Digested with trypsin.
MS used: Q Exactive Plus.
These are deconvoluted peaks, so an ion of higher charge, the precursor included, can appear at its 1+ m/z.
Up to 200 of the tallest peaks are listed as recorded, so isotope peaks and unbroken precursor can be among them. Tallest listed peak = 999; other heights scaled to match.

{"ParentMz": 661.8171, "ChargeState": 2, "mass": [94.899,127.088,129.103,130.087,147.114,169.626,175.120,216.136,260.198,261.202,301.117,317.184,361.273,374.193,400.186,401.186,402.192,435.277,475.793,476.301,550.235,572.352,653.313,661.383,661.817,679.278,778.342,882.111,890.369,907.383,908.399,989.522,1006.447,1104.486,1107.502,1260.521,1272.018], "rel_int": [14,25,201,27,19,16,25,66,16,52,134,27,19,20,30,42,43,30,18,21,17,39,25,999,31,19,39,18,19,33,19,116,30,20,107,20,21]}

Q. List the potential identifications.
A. SKTVEVEGC[Carbamidomethyl]EGK
Reliability: very high

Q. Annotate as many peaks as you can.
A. y(1)-H2O 129.103, y(1)-NH3 130.087, y(1) 147.114, b(2) 216.136, b(3) 317.184, y(5) 550.235, parent-NH3^2+ 653.313, parent^2+ 661.817, y(6) 679.278, y(7) 778.342, y(8)-NH3 890.369, y(8) 907.383, y(9) 1006.447, y(10) 1107.502